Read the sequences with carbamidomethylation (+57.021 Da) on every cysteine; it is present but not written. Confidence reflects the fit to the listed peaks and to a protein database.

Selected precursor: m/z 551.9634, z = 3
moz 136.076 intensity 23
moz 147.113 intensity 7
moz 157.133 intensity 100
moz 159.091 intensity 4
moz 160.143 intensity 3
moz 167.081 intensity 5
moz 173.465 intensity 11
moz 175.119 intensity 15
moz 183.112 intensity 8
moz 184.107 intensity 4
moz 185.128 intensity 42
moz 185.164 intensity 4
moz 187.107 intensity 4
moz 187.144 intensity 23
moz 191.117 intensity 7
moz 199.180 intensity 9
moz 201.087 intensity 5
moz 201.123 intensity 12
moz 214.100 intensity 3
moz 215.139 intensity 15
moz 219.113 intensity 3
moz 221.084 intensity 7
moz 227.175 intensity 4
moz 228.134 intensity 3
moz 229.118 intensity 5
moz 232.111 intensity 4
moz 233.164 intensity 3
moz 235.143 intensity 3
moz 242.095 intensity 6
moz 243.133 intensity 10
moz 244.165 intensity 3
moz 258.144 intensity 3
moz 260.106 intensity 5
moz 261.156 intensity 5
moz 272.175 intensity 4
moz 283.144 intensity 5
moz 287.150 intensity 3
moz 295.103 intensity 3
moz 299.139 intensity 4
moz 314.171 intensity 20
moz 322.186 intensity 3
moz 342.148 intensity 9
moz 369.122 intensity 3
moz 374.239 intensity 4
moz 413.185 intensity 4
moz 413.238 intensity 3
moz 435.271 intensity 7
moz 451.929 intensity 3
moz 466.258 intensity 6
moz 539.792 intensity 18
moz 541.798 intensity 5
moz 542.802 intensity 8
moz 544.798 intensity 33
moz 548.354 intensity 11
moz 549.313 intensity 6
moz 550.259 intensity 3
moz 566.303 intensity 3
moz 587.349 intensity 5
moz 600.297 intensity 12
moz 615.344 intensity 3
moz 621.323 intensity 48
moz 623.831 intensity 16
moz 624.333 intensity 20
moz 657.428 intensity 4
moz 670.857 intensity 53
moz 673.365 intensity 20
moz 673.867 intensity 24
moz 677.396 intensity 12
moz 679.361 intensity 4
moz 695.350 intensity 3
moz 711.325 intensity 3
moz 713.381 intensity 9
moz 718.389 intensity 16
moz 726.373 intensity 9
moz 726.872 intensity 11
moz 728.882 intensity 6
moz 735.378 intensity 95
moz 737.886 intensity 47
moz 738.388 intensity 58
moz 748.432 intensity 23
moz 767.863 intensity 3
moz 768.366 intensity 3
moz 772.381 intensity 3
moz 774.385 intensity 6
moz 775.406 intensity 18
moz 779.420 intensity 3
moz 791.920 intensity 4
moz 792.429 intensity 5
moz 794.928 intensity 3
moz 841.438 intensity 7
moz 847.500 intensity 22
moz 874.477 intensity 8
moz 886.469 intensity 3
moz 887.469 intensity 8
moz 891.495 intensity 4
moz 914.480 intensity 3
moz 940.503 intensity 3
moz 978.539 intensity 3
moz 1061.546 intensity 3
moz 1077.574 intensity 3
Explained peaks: immonium Y (136.076), a2 (157.133), y1 (175.119), b2 (185.128), int(EV-CO) (201.123), int(LE-CO) (215.139), int(LN) (228.134), int(EV) (229.118), int(LE) (243.133), b3 (314.171), b4 (413.238), y7++ (466.258), y8++ (539.792), y4 (549.313), int(VYFR) (566.303), y9++ (621.323), y10++ (670.857), y11-H2O++ (726.373), y11-NH3++ (726.872), y11++ (735.378), y6 (775.406), y12++ (791.920), y7-NH3 (914.480), y8-NH3 (1061.546)
Putative IDs:
- ALEVYFRPEFLNR: firm, 99%
Modifications: none
Error: +0.5 ppm
Share of listed intensity explained: 46%
Neutral mass: 1652.868 Da

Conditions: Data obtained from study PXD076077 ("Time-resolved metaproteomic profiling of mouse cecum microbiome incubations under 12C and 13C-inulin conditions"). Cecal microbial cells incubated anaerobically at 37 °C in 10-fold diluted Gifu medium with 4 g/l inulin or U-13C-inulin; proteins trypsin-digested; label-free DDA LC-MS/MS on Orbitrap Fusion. Protease for the digest: trypsin. The peptide ions were fragmented by HCD; the mass spectrometer was Orbitrap Fusion.